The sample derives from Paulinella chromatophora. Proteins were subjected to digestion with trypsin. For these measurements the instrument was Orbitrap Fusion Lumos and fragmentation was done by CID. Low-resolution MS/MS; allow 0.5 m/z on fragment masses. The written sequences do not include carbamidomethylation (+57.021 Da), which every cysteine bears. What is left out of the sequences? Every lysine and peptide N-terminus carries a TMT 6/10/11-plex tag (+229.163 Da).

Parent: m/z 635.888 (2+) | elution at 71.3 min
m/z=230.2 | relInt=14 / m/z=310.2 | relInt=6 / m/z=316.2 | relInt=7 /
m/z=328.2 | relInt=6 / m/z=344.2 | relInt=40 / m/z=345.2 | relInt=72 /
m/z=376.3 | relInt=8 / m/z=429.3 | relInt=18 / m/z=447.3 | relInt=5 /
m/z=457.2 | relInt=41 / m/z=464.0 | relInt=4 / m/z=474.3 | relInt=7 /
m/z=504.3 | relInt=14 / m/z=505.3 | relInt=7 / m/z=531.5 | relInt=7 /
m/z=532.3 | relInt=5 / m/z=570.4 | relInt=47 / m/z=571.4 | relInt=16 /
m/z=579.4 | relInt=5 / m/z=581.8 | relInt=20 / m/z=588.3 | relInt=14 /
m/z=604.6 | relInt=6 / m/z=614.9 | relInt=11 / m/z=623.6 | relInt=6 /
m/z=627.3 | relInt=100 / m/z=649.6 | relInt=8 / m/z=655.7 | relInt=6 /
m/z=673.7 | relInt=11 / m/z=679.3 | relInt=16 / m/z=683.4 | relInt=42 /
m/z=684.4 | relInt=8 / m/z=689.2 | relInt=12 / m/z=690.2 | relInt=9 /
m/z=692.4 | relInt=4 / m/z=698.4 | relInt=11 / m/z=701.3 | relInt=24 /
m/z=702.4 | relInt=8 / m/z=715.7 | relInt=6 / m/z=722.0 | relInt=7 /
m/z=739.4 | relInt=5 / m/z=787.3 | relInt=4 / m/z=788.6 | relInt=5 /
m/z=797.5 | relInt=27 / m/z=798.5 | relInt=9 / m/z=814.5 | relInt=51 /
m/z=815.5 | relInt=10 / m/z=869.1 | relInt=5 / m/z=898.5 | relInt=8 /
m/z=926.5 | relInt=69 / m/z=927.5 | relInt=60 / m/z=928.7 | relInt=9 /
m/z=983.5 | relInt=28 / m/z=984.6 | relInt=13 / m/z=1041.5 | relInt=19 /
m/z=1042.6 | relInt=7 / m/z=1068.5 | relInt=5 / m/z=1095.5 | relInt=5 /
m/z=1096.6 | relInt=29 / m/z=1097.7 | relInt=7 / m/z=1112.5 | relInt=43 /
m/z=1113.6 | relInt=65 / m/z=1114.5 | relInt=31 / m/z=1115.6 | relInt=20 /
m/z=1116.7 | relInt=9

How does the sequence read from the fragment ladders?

Precursor m/z 635.888 at 2+ works out to 1269.761 Da neutral mass.

y ladder, starting at 19.018 for water plus a proton, read from the C-terminus:
y? 345.2: +326.2 = a mass that would fit Y + Y
y? 474.3: +129.1 = E
y? 588.3: +114.0 = N
y? 701.3: +113.0 = L/I
y? 814.5: +113.2 = L/I
y? 927.5: +113.0 = L/I
What remains between the final y ion and the whole peptide (MH+)? 343.3 = N with the terminal +229.16

b series, N-terminal end first, starting from the mass of a proton (1.007):
b1 344.2: +343.2 = N with the terminal +229.16
b2 457.2: +113.0 = L/I
b3 570.4: +113.2 = L/I
b4 683.4: +113.0 = L/I
b5 797.5: +114.1 = N
b6 926.5: +129.0 = E
b7 983.5: +57.0 = G
b8 1096.6: +113.1 = L/I
From the last b ion up to MH+ less water: 156.2 = R

Matched to NILLNEGLR, 1269.761 Da calc. The ladders do not distinguish L from I.

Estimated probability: 0.99
Ion assignments: 345.2 -> y3, 474.3 -> y4, 588.3 -> y5, 701.3 -> y6, 814.5 -> y7, 927.5 -> y8, 344.2 -> b1, 457.2 -> b2, 570.4 -> b3, 683.4 -> b4, 797.5 -> b5, 926.5 -> b6, 983.5 -> b7, 1096.6 -> b8, 328.2 -> y3-NH3, 316.2 -> a1, 429.3 -> a2, 898.5 -> a6, 1068.5 -> a8, 627.3 -> parent-H2O 2+, 571.4 -> b3 isotope, 684.4 -> b4 isotope, 702.4 -> y6 isotope, 798.5 -> b5 isotope, 815.5 -> y7 isotope, 928.7 -> y8 isotope, 984.6 -> b7 isotope, 1097.7 -> b8 isotope